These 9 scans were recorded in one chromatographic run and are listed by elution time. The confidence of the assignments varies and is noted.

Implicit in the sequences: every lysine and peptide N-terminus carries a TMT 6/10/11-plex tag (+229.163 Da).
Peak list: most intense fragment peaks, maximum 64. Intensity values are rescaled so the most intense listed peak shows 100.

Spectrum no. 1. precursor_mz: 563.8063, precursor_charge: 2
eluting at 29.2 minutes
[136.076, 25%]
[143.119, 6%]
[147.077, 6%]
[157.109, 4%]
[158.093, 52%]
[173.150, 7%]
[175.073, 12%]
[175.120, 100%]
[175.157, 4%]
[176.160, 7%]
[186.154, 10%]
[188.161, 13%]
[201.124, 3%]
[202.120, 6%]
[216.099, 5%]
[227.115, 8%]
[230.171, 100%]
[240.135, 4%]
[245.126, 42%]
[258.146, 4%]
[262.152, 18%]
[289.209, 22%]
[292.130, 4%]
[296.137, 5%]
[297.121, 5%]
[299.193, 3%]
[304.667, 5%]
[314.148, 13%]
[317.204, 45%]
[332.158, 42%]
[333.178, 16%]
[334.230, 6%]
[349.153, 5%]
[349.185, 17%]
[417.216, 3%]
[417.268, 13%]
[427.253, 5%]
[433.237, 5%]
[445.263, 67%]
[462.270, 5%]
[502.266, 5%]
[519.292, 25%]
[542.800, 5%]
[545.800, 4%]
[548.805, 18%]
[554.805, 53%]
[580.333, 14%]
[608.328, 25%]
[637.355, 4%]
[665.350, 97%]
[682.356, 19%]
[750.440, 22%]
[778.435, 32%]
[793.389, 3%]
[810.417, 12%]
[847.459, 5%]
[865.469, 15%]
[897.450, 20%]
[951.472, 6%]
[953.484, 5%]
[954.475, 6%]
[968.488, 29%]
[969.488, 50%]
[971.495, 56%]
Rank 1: SQYGISSR, probability 99%
Assigned peaks: 136.076 = imm. Y, 147.077 = internal-SS-28, 157.109 = y(1)-18, 158.093 = y(1)-17, 175.073 = internal-SS, 175.120 = y(1), 201.124 = internal-IS, 230.171 = intact tag, 240.135 = internal-GIS-18, 245.126 = y(2)-17, 258.146 = internal-GIS, 262.152 = y(2), 289.209 = a(1), 292.130 = internal-QY, 317.204 = b(1), 332.158 = y(3)-17, 349.153 = internal-QYG, 349.185 = y(3), 417.268 = a(2), 427.253 = b(2)-18, 445.263 = b(2), 462.270 = y(4), 502.266 = y(5)-17, 519.292 = y(5), 554.805 = parent-18(2+), 580.333 = a(3), 608.328 = b(3), 637.355 = a(4), 665.350 = b(4), 682.356 = y(6), 750.440 = a(5), 778.435 = b(5), 793.389 = y(7)-17, 810.417 = y(7), 847.459 = b(6)-18, 865.469 = b(6)

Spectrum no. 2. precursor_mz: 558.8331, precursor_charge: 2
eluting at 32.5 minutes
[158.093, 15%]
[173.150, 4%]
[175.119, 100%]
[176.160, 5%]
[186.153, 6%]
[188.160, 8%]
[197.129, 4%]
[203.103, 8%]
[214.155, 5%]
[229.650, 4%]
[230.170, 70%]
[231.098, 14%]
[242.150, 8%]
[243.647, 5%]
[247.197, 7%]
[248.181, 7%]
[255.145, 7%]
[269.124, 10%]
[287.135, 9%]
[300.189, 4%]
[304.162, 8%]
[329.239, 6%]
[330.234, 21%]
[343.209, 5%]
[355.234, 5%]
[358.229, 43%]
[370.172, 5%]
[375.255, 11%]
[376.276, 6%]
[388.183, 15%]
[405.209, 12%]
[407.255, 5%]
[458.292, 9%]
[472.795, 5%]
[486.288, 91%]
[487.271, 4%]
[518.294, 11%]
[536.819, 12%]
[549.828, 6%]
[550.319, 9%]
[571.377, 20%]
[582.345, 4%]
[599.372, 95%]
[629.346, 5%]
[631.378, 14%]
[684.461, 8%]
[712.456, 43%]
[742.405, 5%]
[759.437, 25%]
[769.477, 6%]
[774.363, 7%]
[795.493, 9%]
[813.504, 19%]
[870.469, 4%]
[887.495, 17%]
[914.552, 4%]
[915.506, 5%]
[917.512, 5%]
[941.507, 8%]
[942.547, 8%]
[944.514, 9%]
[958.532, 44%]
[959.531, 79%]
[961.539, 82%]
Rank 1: QQLITER, probability 99%
Assigned peaks: 158.093 = y(1)-17, 175.119 = y(1), 203.103 = internal-TE-28, 214.155 = internal-QL-28, 230.170 = intact tag, 231.098 = internal-TE, 242.150 = internal-QL, 287.135 = y(2)-17, 304.162 = y(2), 330.234 = a(1), 355.234 = internal-QLI, 358.229 = b(1), 388.183 = y(3)-17, 405.209 = y(3), 458.292 = a(2), 486.288 = b(2), 518.294 = y(4), 549.828 = parent-18(2+), 550.319 = parent-17(2+), 571.377 = a(3), 582.345 = b(3)-17, 599.372 = b(3), 631.378 = y(5), 684.461 = a(4), 712.456 = b(4), 742.405 = y(6)-17, 759.437 = y(6), 795.493 = b(5)-18, 813.504 = b(5), 914.552 = a(6), 942.547 = b(6)

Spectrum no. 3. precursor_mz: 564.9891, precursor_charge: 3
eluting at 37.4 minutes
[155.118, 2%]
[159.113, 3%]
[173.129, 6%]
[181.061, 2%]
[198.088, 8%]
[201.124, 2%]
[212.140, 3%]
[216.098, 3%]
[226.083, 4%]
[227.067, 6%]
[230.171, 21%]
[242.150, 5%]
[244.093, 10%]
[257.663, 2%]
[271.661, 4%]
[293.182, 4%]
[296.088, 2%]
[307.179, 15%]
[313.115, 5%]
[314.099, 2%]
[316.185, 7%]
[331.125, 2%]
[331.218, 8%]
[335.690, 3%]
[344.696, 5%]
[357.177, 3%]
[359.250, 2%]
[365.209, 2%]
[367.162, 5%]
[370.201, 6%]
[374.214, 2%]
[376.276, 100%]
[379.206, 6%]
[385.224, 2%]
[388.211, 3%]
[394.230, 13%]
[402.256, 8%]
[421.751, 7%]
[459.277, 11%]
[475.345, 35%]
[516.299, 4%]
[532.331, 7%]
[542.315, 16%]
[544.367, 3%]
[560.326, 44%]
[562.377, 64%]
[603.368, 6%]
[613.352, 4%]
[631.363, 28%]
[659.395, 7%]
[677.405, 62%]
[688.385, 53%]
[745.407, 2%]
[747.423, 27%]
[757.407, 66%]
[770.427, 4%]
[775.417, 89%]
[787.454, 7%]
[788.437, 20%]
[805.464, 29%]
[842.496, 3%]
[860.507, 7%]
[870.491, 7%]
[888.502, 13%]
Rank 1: TAGTAGSIQDSVK, probability 99%
Assigned peaks: 173.129 = internal-SI-28, 198.088 = internal-AGS-18, 201.124 = internal-SI, 216.098 = internal-AGS, 230.171 = intact tag, 242.150 = internal-IQ, 244.093 = internal-QD, 313.115 = internal-QDS-18, 331.125 = internal-QDS, 331.218 = b(1), 357.177 = internal-IQD, 359.250 = y(1)-17, 376.276 = y(1), 394.230 = y(5)-18(2+), 402.256 = b(2), 459.277 = b(3), 475.345 = y(2), 532.331 = a(4), 542.315 = b(4)-18, 544.367 = y(3)-18, 560.326 = b(4), 562.377 = y(3), 603.368 = a(5), 613.352 = b(5)-18, 631.363 = b(5), 659.395 = y(4)-18, 677.405 = y(4), 688.385 = b(6), 747.423 = a(7), 757.407 = b(7)-18, 775.417 = b(7), 787.454 = y(5)-18, 788.437 = y(5)-17, 805.464 = y(5), 860.507 = a(8), 870.491 = b(8)-18, 888.502 = b(8)

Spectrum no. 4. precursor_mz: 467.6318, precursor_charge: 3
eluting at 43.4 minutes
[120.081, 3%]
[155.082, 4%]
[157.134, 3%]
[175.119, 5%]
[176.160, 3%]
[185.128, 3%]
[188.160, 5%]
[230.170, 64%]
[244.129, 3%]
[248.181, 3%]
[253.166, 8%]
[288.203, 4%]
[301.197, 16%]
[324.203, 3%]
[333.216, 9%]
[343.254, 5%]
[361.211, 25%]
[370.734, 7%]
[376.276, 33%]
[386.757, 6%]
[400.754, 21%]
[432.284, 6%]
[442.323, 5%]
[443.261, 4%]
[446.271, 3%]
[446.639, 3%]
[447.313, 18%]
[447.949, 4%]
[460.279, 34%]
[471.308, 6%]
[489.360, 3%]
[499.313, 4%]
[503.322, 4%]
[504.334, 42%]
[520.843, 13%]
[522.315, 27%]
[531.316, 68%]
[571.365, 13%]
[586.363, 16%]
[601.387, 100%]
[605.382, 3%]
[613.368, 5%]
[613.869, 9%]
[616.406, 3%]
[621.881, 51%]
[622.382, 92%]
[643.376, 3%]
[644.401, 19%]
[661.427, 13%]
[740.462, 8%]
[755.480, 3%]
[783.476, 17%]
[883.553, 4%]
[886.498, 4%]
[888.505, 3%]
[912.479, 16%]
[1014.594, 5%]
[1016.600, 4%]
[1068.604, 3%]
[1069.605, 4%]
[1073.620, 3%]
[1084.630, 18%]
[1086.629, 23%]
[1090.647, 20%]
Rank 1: MVALRPGAK, probability 99%
Assigned peaks: 155.082 = internal-PG, 157.134 = internal-AL-28, 185.128 = internal-AL, 230.170 = intact tag, 301.197 = y(4)(2+), 333.216 = a(1), 361.211 = b(1), 370.734 = y(5)-17(2+), 376.276 = y(1), 400.754 = b(5)(2+), 432.284 = a(2), 447.313 = y(2), 460.279 = b(2), 471.308 = y(7)(2+), 503.322 = a(3), 504.334 = y(3), 520.843 = y(8)(2+), 531.316 = b(3), 601.387 = y(4), 616.406 = a(4), 644.401 = b(4), 740.462 = y(5)-17, 783.476 = b(5)-17

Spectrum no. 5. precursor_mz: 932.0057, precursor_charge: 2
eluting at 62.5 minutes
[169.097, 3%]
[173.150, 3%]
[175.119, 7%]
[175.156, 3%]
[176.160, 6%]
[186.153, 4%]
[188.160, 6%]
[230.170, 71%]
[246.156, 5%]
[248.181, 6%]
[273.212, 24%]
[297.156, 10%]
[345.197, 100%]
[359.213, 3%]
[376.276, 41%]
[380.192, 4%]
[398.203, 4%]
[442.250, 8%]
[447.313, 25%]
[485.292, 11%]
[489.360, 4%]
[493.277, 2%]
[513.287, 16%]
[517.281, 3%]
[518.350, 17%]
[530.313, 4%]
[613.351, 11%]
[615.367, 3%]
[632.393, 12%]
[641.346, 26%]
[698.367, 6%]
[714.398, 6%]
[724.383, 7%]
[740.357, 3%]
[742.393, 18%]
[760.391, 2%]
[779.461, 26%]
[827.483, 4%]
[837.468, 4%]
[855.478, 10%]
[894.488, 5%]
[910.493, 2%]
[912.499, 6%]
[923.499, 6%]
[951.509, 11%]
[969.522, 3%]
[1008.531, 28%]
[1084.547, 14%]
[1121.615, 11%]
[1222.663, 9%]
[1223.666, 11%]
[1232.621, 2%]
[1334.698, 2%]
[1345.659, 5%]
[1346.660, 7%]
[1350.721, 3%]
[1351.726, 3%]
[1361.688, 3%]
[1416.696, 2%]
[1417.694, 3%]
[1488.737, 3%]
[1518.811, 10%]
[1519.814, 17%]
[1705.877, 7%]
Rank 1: DPAQTLGGDFNAAK, probability 99%
Assigned peaks: 169.097 = internal-PA, 230.170 = intact tag, 297.156 = internal-PAQ, 345.197 = b(1), 376.276 = y(1), 398.203 = internal-PAQT, 442.250 = b(2), 447.313 = y(2), 485.292 = a(3), 513.287 = b(3), 518.350 = y(3), 613.351 = a(4), 615.367 = y(4)-17, 632.393 = y(4), 641.346 = b(4), 714.398 = a(5), 724.383 = b(5)-18, 742.393 = b(5), 779.461 = y(5), 827.483 = a(6), 837.468 = b(6)-18, 855.478 = b(6), 894.488 = y(6), 912.499 = b(7), 923.499 = parent-17(2+), 951.509 = y(7), 969.522 = b(8), 1008.531 = y(8), 1084.547 = b(9), 1121.615 = y(9), 1222.663 = y(10), 1223.666 = y(10) M+1, 1345.659 = b(11), 1346.660 = b(11) M+1, 1350.721 = y(11), 1351.726 = y(11) M+1, 1416.696 = b(12), 1417.694 = b(12) M+1, 1518.811 = y(13), 1519.814 = y(13) M+1

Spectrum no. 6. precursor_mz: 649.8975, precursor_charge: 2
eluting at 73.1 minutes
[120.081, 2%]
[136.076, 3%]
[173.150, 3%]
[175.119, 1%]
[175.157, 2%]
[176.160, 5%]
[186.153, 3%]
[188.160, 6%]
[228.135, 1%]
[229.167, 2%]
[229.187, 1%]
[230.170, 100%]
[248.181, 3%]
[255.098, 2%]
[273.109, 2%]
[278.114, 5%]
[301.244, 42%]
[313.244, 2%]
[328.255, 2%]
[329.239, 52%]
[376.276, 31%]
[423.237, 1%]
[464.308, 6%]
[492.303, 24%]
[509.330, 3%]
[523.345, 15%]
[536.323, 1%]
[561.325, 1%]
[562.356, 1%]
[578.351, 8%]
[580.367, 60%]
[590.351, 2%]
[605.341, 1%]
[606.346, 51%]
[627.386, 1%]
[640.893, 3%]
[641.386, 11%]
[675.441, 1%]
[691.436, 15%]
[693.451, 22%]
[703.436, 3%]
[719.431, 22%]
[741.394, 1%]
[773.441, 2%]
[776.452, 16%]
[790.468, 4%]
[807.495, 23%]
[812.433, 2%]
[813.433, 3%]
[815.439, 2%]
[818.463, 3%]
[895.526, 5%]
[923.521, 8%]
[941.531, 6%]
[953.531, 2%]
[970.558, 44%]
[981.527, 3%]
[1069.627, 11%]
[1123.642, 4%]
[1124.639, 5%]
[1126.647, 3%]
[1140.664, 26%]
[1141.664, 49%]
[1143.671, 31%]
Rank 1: VYNIGFK, probability 99%
Assigned peaks: 120.081 = imm. F, 136.076 = imm. Y, 228.135 = internal-NI, 230.170 = intact tag, 278.114 = internal-YN, 301.244 = a(1), 329.239 = b(1), 376.276 = y(1), 464.308 = a(2), 492.303 = b(2), 523.345 = y(2), 562.356 = y(3)-18, 578.351 = a(3), 580.367 = y(3), 606.346 = b(3), 640.893 = parent-18(2+), 641.386 = parent-17(2+), 675.441 = y(4)-18, 691.436 = a(4), 693.451 = y(4), 719.431 = b(4), 776.452 = b(5), 790.468 = y(5)-17, 807.495 = y(5), 895.526 = a(6), 923.521 = b(6), 953.531 = y(6)-17, 970.558 = y(6)

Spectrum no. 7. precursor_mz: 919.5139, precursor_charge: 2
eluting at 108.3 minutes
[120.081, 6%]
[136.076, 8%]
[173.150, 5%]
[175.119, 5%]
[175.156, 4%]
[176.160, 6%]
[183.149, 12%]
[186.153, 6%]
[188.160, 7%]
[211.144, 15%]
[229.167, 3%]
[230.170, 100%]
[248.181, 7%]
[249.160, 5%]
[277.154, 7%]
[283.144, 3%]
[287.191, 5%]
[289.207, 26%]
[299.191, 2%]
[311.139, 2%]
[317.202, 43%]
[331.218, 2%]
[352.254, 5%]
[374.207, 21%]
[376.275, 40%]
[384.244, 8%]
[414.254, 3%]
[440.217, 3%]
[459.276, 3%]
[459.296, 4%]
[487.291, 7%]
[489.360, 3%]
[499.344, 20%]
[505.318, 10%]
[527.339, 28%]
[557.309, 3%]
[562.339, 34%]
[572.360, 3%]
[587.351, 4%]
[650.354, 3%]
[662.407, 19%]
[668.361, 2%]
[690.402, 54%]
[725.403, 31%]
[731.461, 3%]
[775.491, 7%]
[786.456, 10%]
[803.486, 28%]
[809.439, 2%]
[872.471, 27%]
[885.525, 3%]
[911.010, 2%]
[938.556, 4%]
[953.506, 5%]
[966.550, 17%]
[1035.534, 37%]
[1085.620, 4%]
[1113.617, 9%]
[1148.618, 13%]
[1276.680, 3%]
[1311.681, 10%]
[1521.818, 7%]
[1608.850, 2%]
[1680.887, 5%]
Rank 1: SPIYIYFYGEK, probability 99%
Assigned peaks: 120.081 = imm. F, 136.076 = imm. Y, 183.149 = internal-PI-28, 211.144 = internal-PI, 230.170 = intact tag, 249.160 = internal-IY-28, 277.154 = internal-IY, 283.144 = internal-YF-28, 289.207 = a(1), 311.139 = internal-YF, 317.202 = b(1), 374.207 = internal-PIY, 376.275 = y(1), 414.254 = b(2), 440.217 = internal-YIY, 487.291 = internal-PIYI, 499.344 = a(3), 505.318 = y(2), 527.339 = b(3), 562.339 = y(3), 650.354 = internal-PIYIY, 662.407 = a(4), 690.402 = b(4), 725.403 = y(4), 775.491 = a(5), 803.486 = b(5), 872.471 = y(5), 938.556 = a(6), 966.550 = b(6), 1035.534 = y(6), 1085.620 = a(7), 1113.617 = b(7), 1148.618 = y(7), 1276.680 = b(8), 1311.681 = y(8), 1521.818 = y(10)

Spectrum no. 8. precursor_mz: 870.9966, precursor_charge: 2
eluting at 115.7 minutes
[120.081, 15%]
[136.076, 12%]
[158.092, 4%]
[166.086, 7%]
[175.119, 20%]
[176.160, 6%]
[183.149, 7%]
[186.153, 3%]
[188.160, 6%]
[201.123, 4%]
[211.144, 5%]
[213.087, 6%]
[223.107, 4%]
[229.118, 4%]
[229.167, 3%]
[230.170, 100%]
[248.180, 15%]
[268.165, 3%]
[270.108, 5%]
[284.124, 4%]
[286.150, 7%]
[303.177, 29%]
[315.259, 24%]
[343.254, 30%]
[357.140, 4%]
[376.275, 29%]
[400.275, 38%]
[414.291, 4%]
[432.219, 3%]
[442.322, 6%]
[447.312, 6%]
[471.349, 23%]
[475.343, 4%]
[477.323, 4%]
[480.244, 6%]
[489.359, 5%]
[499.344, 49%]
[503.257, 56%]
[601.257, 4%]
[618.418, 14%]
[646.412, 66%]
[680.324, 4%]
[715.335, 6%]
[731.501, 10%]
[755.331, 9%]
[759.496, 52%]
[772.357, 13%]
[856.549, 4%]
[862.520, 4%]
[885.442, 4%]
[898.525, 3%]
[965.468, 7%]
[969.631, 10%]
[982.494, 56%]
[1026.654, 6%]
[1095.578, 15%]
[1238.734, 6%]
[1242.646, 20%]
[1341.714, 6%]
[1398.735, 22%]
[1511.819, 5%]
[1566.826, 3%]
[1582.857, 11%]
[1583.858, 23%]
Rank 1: LGVFLPIGPDAEQR, probability 99%
Assigned peaks: 120.081 = imm. F, 158.092 = y(1)-17, 175.119 = y(1), 183.149 = internal-LP-28, 211.144 = internal-LP, 213.087 = internal-PD, 230.170 = intact tag, 268.165 = internal-PIG, 270.108 = internal-GPD, 284.124 = internal-PDA, 286.150 = y(2)-17, 303.177 = y(2), 315.259 = a(1), 343.254 = b(1), 400.275 = b(2), 432.219 = y(3), 471.349 = a(3), 480.244 = internal-PIGPD, 499.344 = b(3), 503.257 = y(4), 601.257 = y(5)-17, 618.418 = a(4), 646.412 = b(4), 715.335 = y(6), 731.501 = a(5), 755.331 = y(7)-17, 759.496 = b(5), 772.357 = y(7), 856.549 = b(6), 885.442 = y(8), 965.468 = y(9)-17, 969.631 = b(7), 982.494 = y(9), 1026.654 = b(8), 1095.578 = y(10), 1238.734 = b(10), 1242.646 = y(11), 1341.714 = y(12), 1398.735 = y(13)

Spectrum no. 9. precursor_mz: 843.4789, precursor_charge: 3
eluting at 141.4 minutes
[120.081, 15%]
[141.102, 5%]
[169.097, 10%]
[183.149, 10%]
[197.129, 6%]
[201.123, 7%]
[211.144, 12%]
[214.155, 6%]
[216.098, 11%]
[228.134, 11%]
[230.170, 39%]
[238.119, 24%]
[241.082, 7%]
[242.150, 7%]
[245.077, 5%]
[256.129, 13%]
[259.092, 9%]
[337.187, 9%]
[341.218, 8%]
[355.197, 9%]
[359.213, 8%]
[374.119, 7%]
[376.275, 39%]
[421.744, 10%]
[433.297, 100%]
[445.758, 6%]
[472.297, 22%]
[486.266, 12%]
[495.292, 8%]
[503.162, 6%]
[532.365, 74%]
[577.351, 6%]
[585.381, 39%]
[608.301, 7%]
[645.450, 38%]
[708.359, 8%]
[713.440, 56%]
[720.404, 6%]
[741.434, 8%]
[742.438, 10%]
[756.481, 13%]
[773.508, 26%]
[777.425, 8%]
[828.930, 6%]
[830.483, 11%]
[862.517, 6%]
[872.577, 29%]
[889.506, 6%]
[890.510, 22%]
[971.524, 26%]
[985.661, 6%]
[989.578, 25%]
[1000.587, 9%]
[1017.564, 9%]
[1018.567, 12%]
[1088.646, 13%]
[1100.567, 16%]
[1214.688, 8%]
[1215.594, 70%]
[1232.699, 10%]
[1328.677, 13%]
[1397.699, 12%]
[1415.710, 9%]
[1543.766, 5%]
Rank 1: VVISSDVALENLFSFTGGSK, probability 65% or AMELIPTDEEKIQQRIR, probability 10%
Assigned peaks (top candidate): 120.081 = imm. F, 230.170 = intact tag, 376.275 = y(1), 577.351 = y(4), 830.483 = b(6), 1000.587 = b(8)

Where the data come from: Organism of origin: Drosophila melanogaster. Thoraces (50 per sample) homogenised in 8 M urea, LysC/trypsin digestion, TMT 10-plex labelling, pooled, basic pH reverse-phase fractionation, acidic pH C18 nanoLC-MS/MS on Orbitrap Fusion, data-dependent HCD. Conditions of this sample: run type: fraction series; strain: w1118; material: thorax (skeletal muscle), male; mixed conditions: age 1 week and 8 weeks; fraction: 14. The peptides come from proteins digested with trypsin. Data were collected with HCD fragmentation on Orbitrap Fusion.